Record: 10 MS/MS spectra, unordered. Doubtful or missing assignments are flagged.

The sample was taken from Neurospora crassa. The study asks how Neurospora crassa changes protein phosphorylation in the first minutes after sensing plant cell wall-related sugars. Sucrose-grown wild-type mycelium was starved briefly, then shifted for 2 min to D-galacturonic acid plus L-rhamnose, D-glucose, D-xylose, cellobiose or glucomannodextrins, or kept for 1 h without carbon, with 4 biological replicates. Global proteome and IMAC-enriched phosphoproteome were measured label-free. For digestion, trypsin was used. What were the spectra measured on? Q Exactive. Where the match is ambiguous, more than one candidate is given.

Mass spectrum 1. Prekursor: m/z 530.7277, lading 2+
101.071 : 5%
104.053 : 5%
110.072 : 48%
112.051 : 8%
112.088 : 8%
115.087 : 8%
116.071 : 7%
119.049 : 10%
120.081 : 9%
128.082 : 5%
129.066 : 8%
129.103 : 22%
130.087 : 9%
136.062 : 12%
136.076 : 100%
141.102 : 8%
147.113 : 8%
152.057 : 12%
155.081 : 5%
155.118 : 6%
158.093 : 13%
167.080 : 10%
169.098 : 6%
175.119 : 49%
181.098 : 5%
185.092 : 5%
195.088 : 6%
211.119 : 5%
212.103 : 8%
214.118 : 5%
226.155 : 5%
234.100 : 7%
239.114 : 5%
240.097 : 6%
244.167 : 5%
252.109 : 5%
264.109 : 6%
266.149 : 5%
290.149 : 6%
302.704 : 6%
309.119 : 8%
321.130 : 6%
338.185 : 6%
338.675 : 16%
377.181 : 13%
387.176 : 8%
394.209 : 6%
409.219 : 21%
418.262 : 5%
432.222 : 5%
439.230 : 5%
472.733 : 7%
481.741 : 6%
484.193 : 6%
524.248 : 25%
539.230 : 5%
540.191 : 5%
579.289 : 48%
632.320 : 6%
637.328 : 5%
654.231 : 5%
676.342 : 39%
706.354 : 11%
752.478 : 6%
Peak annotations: 175.12 (y(1) +R), 409.22 (y(3) +SF), 524.25 (y(4) +D), 637.33 (y(5) +I), 158.09 (y(1)-NH3), 706.35 (y(6)-H3PO4), 239.11 (b(2)-H2O), 240.10 (b(2)-NH3), 439.23 (b(4)-H3PO4), 101.07 (a(1)), 481.74 (prec-H3PO4 2+), 112.09 (immonium R-NH3), 120.08 (immonium F)
Candidate sequences: {"QQS(ph)IDSFR": "very high, 99%"}
PTMs: phosphorylation on S3
Elemental formula: C41H66N13O18P
Monoisotopic mass: 1059.4386 Da
Mass error: +2.1 ppm

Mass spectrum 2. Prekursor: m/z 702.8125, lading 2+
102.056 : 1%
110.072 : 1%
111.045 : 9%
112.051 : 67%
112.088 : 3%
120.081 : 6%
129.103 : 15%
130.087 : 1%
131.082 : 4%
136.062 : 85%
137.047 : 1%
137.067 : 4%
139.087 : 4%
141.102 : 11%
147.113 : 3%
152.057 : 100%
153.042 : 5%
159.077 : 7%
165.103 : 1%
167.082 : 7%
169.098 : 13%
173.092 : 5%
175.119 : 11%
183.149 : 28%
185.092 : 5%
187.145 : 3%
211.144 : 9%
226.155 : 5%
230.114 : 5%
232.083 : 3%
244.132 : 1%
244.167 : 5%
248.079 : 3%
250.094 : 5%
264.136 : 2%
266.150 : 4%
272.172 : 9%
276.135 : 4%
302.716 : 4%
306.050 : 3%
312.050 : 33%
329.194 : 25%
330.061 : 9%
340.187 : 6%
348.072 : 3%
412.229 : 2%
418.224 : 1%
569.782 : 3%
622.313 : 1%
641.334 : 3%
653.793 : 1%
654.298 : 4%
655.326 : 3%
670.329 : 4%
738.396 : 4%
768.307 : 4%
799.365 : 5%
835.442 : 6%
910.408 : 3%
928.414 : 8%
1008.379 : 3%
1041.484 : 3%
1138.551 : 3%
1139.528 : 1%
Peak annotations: 175.12 (y(1) +R), 329.19 (y(3) +PG), 768.31 (y(7)), 654.30 (y(12) 2+), 169.10 (b(2) +PA), 266.15 (b(3) +P), 412.23 (y(4)-H3PO4), 670.33 (y(7)-H3PO4), 799.37 (y(8)-H3PO4), 928.41 (y(9)-H3PO4), 1008.38 (y(9)-H2O), 1041.48 (y(10)-H3PO4), 1138.55 (y(11)-H3PO4), 569.78 (y(11)-H3PO4 2+), 141.10 (a(2)), 102.06 (immonium E), 112.09 (immonium R-NH3)
Candidate sequences: {"PAPIEEGSNT(ph)PGR": "high, 85%", "PAPIEEGS(ph)NTPGR": "very low, 10%"}
Localization is not certain.
PTMs: phosphorylation on T10
Elemental formula: C55H90N17O24P
Monoisotopic mass: 1403.6082 Da
Mass error: +1.6 ppm

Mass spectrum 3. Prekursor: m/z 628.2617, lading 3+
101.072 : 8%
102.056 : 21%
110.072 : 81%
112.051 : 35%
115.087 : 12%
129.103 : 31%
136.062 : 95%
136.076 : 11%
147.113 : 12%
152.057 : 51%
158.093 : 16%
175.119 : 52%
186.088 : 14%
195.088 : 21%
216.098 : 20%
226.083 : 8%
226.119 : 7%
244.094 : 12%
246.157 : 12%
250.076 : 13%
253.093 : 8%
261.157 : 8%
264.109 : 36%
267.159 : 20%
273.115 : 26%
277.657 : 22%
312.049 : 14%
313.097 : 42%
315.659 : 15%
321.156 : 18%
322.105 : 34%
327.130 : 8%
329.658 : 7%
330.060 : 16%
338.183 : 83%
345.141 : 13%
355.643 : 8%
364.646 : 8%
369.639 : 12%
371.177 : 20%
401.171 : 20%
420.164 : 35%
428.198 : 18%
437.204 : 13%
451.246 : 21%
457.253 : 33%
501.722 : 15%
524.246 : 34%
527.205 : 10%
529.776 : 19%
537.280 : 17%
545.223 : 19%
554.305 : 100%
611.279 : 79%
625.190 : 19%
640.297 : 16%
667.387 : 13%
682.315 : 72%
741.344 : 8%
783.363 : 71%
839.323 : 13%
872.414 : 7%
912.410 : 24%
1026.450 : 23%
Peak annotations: 175.12 (y(1) +R), 338.18 (y(2) +Y), 524.25 (y(4) +GE), 611.28 (y(5) +S), 682.32 (y(6) +A), 783.36 (y(7) +T), 912.41 (y(8) +E), 1026.45 (y(9) +N), 195.09 (b(2) +HG), 250.08 (b(4) 2+ +S(ph)H), 322.11 (b(6) 2+ +GS), 158.09 (y(1)-NH3), 321.16 (y(2)-NH3), 264.11 (b(3)-H3PO4), 401.17 (b(4)-H3PO4), 545.22 (b(6)-H3PO4), 625.19 (b(6)-H2O), 273.12 (b(6)-H3PO4 2+), 313.10 (b(6)-H2O 2+), 329.66 (b(7)-H3PO4 2+), 369.64 (b(7)-H2O 2+), 839.32 (b(8)-H2O), 420.16 (b(8)-H2O 2+), 437.20 (b(9)-H3PO4 2+), 501.72 (b(10)-H3PO4 2+), 216.10 (internal TN), 226.08 (internal NE-H2O), 244.09 (internal NE), 327.13 (internal TNE-H2O), 345.14 (internal TNE), 102.06 (immonium E), 110.07 (immonium H), 136.08 (immonium Y)
Candidate sequences: {"HGS(ph)HGSLTNETASGEYR": "high, 90%", "HGSHGS(ph)LTNETASGEYR": "very low, 10%"}
Localization is not certain.
PTMs: phosphorylation on S3
Elemental formula: C73H112N25O32P
Monoisotopic mass: 1881.7643 Da
Mass error: -0.5 ppm

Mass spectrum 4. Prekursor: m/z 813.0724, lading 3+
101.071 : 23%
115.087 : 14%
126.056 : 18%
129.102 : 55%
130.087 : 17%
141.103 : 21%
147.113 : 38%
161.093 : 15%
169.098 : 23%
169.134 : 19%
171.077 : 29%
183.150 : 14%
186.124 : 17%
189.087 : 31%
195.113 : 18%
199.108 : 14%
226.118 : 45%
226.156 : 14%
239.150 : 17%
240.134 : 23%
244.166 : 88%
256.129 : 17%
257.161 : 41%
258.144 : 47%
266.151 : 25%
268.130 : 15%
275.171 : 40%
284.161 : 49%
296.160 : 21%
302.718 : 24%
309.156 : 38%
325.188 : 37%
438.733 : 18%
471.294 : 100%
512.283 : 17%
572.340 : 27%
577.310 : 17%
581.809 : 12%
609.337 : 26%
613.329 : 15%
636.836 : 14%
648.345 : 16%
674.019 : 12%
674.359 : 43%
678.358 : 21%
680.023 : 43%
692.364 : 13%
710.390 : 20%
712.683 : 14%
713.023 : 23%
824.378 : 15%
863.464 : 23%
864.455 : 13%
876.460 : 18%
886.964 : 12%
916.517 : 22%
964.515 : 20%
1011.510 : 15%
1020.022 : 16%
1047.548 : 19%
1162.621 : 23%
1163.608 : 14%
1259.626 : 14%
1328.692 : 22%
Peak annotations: 147.11 (y(1) +K), 275.17 (y(2) +Q), 471.29 (y(4) +PV), 572.34 (y(5) +T), 863.46 (y(7) +YQ), 964.52 (y(8) +T), 1162.62 (y(10) +PT), 581.81 (y(10) 2+), 712.68 (y(20) 3+), 189.09 (b(2) +TS), 129.10 (y(1)-H2O), 130.09 (y(1)-NH3), 257.16 (y(2)-H2O), 258.14 (y(2)-NH3), 1047.55 (y(9)-H2O), 1328.69 (y(12)-H3PO4), 886.96 (y(17)-H3PO4 2+), 171.08 (b(2)-H2O), 284.16 (b(3)-H2O), 161.09 (a(2)), 256.13 (internal PAS), 266.15 (internal PPA), 325.19 (internal PVQ), 512.28 (internal PASAGK), 101.07 (immonium Q), 713.02 (y(20) 3+ M+1)
Candidate sequences: {"TSLPPASAGKTPS(ph)PTTYQTPVQK": "low, 45%", "TSLPPASAGKT(ph)PSPTTYQTPVQK": "very low, 35%"}
Localization is not certain.

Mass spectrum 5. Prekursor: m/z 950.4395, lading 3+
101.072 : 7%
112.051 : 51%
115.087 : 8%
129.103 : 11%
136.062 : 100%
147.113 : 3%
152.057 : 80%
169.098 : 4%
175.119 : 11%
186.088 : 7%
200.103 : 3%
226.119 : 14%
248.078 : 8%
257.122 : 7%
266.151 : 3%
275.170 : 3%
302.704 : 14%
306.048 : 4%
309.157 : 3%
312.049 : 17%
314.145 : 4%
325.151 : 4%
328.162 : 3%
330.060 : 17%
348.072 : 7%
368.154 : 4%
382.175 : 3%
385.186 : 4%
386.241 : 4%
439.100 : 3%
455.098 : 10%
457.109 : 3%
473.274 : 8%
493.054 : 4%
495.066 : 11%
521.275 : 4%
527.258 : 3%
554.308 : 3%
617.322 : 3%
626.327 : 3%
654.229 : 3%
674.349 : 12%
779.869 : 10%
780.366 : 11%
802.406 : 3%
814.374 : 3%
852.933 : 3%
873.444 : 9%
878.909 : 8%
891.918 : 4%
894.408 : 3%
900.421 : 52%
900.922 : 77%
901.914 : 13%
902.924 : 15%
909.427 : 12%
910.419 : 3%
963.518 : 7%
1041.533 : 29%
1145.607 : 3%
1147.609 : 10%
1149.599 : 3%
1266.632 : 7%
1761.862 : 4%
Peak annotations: 147.11 (y(1) +K), 275.17 (y(3) +GA), 473.27 (y(5) +PT), 617.32 (y(7) +SG), 674.35 (y(8) +G), 802.41 (y(9) +Q), 873.44 (y(10) +A), 1041.53 (y(12) +PA), 521.28 (y(12) 2+), 1266.63 (y(14) +PQ), 186.09 (b(2) +GQ), 314.15 (b(3) +Q), 385.19 (b(4) +A), 527.26 (b(6) +AA), 626.33 (b(7) +V), 129.10 (y(1)-H2O), 901.91 (y(20)-H2O 2+), 368.15 (b(4)-NH3), 101.07 (immonium Q)
Candidate sequences: {"GQQAAAVSASASASGSAT(ph)PQPAAQGSGPTGAK": "low, 50%", "GQQAAAVS(ph)ASASASGSATPQPAAQGSGPTGAK": "very low, 15%", "GQQAAAVSAS(ph)ASASGSATPQPAAQGSGPTGAK": "very low, 10%", "GQQAAAVSASAS(ph)ASGSATPQPAAQGSGPTGAK": "very low, 5%"}
Localization is not certain.

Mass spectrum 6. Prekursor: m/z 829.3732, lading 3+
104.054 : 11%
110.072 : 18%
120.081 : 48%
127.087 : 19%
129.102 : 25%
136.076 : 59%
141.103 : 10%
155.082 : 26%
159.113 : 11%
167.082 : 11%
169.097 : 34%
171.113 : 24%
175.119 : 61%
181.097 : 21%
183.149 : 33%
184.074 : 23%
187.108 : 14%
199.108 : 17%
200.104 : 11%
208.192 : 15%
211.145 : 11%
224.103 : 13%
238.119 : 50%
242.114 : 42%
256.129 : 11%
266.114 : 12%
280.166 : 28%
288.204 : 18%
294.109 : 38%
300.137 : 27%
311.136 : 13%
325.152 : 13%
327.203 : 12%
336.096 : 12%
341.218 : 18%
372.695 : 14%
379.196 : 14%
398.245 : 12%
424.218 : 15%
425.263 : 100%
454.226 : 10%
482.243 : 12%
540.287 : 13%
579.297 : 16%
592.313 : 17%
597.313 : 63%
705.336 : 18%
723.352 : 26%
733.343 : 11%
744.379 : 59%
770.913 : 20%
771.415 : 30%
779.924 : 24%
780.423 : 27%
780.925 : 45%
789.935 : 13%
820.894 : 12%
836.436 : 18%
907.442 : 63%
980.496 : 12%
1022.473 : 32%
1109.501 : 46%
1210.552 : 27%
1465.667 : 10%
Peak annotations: 175.12 (y(1) +R), 288.20 (y(2) +I), 425.26 (y(3) +H), 540.29 (y(4) +D), 597.31 (y(5) +G), 744.38 (y(6) +F), 372.70 (y(6) 2+), 907.44 (y(7) +Y), 454.23 (y(7) 2+), 1022.47 (y(8) +D), 1109.50 (y(9) +S), 1210.55 (y(10) +T), 1465.67 (y(13) +GPT), 733.34 (y(13) 2+), 242.11 (b(3) +SGP), 579.30 (y(5)-H2O), 224.10 (b(3)-H2O), 424.22 (b(5)-H3PO4), 592.31 (b(7)-H3PO4), 723.35 (b(8)-H3PO4), 836.44 (b(9)-H3PO4), 980.50 (b(11)-H3PO4), 127.09 (internal GP-CO), 141.10 (internal PA-CO), 155.08 (internal GP), 169.10 (internal PA), 171.11 (internal PT-CO), 181.10 (internal PT-H2O), 183.15 (internal PL-CO), 199.11 (internal PT), 211.15 (internal PL), 238.12 (internal GPT-H2O), 256.13 (internal GPT), 300.14 (internal PAM), 336.10 (internal S(ph)PA), 104.05 (immonium M), 110.07 (immonium H), 120.08 (immonium F), 136.08 (immonium Y)
Candidate sequences: {"SGPLS(ph)PAMLSGPTTSDYFGDHIR": "high, 95%"}
PTMs: phosphorylation on S5
Elemental formula: C105H161N28O38PS
Monoisotopic mass: 2485.0985 Da
Mass error: -0.3 ppm

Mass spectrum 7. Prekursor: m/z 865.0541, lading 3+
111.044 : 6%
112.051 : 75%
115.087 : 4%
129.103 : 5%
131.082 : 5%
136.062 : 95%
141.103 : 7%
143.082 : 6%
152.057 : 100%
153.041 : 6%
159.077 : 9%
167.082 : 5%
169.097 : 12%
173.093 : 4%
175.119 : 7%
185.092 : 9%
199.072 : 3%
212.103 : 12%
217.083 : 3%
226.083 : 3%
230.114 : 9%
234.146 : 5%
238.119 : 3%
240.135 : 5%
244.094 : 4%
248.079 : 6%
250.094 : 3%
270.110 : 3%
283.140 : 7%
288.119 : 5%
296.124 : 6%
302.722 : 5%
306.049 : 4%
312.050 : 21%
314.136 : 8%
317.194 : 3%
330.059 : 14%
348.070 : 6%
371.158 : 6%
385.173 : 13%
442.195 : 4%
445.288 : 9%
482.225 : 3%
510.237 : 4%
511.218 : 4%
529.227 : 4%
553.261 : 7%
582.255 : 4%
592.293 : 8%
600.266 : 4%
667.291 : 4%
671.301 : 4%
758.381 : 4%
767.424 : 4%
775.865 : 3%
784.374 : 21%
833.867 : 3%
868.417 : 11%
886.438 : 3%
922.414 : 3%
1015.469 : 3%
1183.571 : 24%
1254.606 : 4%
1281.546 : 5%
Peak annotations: 175.12 (y(1) +R), 317.19 (y(3) +AA), 445.29 (y(4) +K), 1281.55 (y(11)), 143.08 (b(2) +AA), 230.11 (b(3) +S), 758.38 (y(7)-H3PO4), 886.44 (y(8)-H3PO4), 1183.57 (y(11)-H3PO4), 592.29 (y(11)-H3PO4 2+), 1254.61 (y(12)-H3PO4), 784.37 (y(15)-H3PO4 2+), 868.42 (y(17)-H3PO4 2+), 212.10 (b(3)-H2O), 283.14 (b(4)-H2O), 600.27 (b(7)-H2O), 671.30 (b(8)-H2O), 115.09 (a(2)), 240.14 (internal AAP), 270.11 (internal ASE-H2O), 288.12 (internal ASE), 296.12 (internal PSE-H2O), 314.14 (internal PSE), 385.17 (internal APSE), 482.23 (internal PAPSE), 553.26 (internal PAPSEA)
Candidate sequences: {"AASASETAAPAPSEAPAEQES(ph)DKAAR": "high, 90%"}
PTMs: phosphorylation on S21
Elemental formula: C102H166N31O46P
Monoisotopic mass: 2592.1341 Da
Mass error: +2.5 ppm

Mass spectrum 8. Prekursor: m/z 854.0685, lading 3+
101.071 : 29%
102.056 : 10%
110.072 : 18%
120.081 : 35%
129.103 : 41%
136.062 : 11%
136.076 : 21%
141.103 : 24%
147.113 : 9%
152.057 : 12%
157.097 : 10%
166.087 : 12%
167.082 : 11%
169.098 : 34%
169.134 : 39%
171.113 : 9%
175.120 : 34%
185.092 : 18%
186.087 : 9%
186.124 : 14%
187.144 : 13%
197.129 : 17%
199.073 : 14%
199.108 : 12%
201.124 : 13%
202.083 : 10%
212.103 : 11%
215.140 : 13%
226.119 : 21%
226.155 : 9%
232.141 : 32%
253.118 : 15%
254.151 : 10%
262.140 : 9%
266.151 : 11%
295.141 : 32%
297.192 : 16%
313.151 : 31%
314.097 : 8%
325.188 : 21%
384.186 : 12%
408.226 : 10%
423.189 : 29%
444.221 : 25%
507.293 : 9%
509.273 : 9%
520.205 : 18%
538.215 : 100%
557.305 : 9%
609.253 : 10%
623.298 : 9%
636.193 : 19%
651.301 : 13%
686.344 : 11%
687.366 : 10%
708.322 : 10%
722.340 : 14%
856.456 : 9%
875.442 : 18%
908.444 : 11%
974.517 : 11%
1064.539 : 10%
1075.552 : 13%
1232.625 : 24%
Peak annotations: 147.11 (y(1) +K), 262.14 (y(2) +D), 609.25 (y(5) +TMD), 708.32 (y(6) +V), 908.44 (y(8) +TV), 1064.54 (y(10) +GV), 1232.63 (y(12) +PA), 636.19 (b(5)), 129.10 (y(1)-H2O), 423.19 (b(4)-H3PO4), 538.22 (b(5)-H3PO4), 651.30 (b(6)-H3PO4), 722.34 (b(7)-H3PO4), 197.13 (a(2)), 226.12 (internal PAG), 295.14 (internal PSQ-H2O), 313.15 (internal PSQ), 325.19 (internal QPV), 384.19 (internal APSQ), 509.27 (internal PSQPV), 101.07 (immonium Q), 102.06 (immonium E)
Candidate sequences: {"(pyro)-QIS(ph)EDIAPSQPVPAGVTVVTMDDK": "high, 90%"}
PTMs: cyclisation to pyroglutamate on the N-terminus and phosphorylation on S3
Elemental formula: C107H175N26O42PS
Monoisotopic mass: 2559.1816 Da
Mass error: +0.8 ppm

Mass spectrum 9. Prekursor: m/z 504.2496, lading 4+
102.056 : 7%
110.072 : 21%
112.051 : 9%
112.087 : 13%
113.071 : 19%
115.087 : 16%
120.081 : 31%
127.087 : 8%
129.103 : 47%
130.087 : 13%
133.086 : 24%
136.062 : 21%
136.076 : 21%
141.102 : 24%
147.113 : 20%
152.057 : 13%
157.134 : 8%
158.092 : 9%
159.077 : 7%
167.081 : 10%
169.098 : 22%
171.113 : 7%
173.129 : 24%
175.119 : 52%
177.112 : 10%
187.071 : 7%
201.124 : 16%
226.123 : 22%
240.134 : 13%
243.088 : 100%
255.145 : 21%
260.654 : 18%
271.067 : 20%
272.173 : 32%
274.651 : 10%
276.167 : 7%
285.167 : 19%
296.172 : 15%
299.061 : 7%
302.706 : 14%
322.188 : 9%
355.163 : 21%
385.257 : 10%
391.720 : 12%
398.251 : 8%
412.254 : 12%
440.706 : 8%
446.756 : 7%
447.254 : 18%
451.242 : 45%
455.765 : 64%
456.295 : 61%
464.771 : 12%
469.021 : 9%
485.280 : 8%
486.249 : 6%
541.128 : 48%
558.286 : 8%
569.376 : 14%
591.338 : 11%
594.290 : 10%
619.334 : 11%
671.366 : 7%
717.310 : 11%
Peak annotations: 175.12 (y(1) +R), 272.17 (y(2) +P), 385.26 (y(3) +I), 456.30 (y(4) +A), 569.38 (y(5) +I), 285.17 (b(2) +RQ), 717.31 (b(6)), 158.09 (y(1)-NH3), 255.15 (y(2)-NH3), 451.24 (b(4)-H3PO4), 226.12 (b(4)-H3PO4 2+), 274.65 (b(5)-H3PO4 2+), 619.33 (b(6)-H3PO4), 240.13 (internal APA), 355.16 (internal PAAD), 112.09 (immonium R-NH3)
Candidate sequences: {"RQPS(ph)PAPAADADTSIAIPR": "very high, 99%"}
PTMs: phosphorylation on S4
Elemental formula: C82H137N26O31P
Monoisotopic mass: 2012.9681 Da
Mass error: +0.6 ppm

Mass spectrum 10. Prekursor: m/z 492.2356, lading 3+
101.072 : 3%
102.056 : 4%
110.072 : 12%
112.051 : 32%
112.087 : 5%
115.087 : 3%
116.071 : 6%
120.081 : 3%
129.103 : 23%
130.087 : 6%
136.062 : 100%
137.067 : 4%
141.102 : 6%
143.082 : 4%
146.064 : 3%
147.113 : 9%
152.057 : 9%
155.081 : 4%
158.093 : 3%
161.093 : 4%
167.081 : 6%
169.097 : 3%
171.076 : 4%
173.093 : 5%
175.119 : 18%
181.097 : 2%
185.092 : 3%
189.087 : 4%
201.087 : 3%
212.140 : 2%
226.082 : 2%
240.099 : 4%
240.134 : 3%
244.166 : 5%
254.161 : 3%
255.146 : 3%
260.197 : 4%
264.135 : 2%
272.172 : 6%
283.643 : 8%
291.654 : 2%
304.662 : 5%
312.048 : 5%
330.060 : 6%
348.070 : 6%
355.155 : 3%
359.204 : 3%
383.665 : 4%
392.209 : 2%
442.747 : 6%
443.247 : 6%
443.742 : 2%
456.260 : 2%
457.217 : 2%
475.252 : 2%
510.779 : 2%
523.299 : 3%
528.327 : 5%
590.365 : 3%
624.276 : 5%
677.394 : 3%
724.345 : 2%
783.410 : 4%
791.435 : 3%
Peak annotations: 175.12 (y(1) +R), 590.37 (y(5)), 677.39 (y(6) +S), 791.44 (y(7) +N), 475.25 (y(9) 2+ +GT), 510.78 (y(10) 2+ +A), 189.09 (b(2) +ST), 158.09 (y(1)-NH3), 171.08 (b(2)-H2O), 161.09 (a(2)), 112.09 (immonium R-NH3)
Candidate sequences: {"STS(ph)VAGTNSSSIKR": "moderate, 70%", "S(ph)TSVAGTNSSSIKR": "very low, 15%", "ST(ph)SVAGTNSSSIKR": "very low, 5%"}
Localization is not certain.